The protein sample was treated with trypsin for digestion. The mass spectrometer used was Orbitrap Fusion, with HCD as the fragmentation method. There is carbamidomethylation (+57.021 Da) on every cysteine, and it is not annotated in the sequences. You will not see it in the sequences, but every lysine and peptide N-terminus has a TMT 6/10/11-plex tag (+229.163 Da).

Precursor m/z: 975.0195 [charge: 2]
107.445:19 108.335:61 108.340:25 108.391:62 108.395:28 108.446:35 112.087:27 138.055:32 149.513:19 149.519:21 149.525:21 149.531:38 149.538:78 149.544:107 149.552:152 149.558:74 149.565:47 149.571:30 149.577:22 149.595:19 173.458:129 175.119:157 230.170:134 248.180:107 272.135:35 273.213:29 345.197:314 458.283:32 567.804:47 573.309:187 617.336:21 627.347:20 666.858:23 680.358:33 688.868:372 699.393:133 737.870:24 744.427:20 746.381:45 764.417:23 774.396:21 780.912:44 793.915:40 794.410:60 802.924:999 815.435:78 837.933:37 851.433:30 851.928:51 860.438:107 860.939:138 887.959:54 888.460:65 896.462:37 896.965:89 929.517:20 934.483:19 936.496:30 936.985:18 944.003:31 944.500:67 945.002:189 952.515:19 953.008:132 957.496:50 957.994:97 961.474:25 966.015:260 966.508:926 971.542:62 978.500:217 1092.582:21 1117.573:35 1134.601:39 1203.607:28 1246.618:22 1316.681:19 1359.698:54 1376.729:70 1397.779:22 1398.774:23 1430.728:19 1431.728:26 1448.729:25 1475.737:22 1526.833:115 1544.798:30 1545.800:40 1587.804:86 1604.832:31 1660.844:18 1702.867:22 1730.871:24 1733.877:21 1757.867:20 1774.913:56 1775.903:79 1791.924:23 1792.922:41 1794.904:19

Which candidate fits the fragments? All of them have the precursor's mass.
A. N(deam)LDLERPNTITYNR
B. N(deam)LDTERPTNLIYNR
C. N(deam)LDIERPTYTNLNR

Answer: C
Matched b and y ions by option: 17 for A, 12 for B and 19 for C.

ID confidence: near certain
Peak identities: 175.119 = y1; 617.336 = y5; 978.500 = y8; 1134.601 = y9; 567.804 = y9^2; 1376.729 = y11; 688.868 = y11^2; 746.381 = y12^2; 1604.832 = y13; 802.924 = y13^2; 345.197 = b1; 458.283 = b2; 573.309 = b3; 815.435 = b5; 971.542 = b6; 666.858 = b9^2; 774.396 = b11^2; 1774.913 = b13; 887.959 = b13^2; 272.135 = y2-NH3; 961.474 = y8-NH3; 1117.573 = y9-NH3; 1246.618 = y10-NH3; 1359.698 = y11-NH3; 680.358 = y11-NH3^2; 737.870 = y12-NH3^2; 1587.804 = y13-NH3; 793.915 = y13-H2O^2; 794.410 = y13-NH3^2; 966.015 = p-H2O^2; 966.508 = p-NH3^2; 112.087 = imm(R-NH3); 230.170 = cleaved tag; 888.460 = b13^2 13C; 1775.903 = b13 13C